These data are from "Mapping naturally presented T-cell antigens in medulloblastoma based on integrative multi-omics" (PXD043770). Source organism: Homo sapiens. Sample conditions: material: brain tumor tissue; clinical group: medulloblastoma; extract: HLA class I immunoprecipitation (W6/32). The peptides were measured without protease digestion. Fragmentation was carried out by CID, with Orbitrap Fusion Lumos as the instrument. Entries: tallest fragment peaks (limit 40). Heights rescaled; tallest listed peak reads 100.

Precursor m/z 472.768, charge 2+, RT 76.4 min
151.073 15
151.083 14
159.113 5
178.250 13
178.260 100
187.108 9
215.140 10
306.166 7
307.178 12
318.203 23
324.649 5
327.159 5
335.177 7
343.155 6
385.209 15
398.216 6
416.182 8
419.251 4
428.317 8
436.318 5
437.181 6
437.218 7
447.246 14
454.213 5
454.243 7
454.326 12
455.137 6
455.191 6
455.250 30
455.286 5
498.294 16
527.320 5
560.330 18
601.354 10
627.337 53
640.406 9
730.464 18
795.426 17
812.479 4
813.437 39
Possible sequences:
* VGDLLEVSL (65%)
* ALAELESVL (20%)
Another sequence also explains some of the peaks.
Ion assignments, assuming the first: y3 = 318.203; b4 = 385.209; y4 = 447.246; int. LLEV = 455.286; b5 = 498.294; y5 = 560.330; b6 = 627.337; b8-H2O = 795.426; b8 = 813.437